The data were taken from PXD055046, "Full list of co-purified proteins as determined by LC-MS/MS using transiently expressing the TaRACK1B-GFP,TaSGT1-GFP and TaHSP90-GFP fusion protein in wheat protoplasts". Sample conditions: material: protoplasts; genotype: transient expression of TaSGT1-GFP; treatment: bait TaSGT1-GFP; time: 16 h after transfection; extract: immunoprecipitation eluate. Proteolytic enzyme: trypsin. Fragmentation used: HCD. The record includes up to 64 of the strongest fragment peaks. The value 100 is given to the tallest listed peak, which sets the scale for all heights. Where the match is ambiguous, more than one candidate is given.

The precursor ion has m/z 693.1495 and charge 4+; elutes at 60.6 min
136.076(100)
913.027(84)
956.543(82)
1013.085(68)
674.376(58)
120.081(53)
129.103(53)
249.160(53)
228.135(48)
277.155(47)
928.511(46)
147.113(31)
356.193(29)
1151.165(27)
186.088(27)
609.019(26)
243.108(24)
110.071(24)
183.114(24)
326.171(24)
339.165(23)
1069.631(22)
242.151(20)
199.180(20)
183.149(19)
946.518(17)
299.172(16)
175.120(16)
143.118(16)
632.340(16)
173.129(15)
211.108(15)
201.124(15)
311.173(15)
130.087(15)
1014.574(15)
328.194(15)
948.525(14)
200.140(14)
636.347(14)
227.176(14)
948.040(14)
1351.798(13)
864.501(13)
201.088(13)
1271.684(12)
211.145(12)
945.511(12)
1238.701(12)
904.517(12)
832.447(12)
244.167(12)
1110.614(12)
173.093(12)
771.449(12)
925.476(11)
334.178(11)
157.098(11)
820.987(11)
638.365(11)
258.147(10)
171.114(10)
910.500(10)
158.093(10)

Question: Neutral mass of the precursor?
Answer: Mass (neutral) 2768.569 Da, computed as (m/z − 1.00728) × 4.

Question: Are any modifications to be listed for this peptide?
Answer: No modification to report.

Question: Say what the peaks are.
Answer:
- 147.113: y1 +K
- 674.376: y6
- 771.449: y13++
- 820.987: y14++ +V
- 864.501: y15++ +S
- 913.027: y16++ +P
- 609.019: y16+++
- 956.543: y17++ +S
- 1013.085: y18++ +L
- 1069.631: y19++ +L
- 1151.165: y20++ +Y
- 228.135: b2 +IN
- 299.172: b3 +A
- 356.193: b4 +G
- 632.340: b6 +IY
- 129.103: y1-H2O
- 130.087: y1-NH3
- 258.147: y2-H2O
- 904.517: y16-NH3++
- 211.108: b2-NH3
- 339.165: b4-NH3
- 928.511: b9-NH3
- 200.140: a2
- 143.118: internal GI-CO
- 158.093: internal NA-CO
- 171.114: internal GI
- 173.129: internal LS-CO
- 183.114: internal LS-H2O
- 186.088: internal NA
- 199.180: internal LL-CO
- 201.124: internal LS
- 227.176: internal LL
- 242.151: internal AGI
- 243.108: internal NAG
- 249.160: internal IY-CO
- 277.155: internal IY
- 334.178: internal GIY
- 136.076: imm Y

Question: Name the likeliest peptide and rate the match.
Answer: INAGIYLLSPSVLDRIELKPTSIEK (99%)

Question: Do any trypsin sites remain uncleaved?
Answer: 1 altogether: after R15.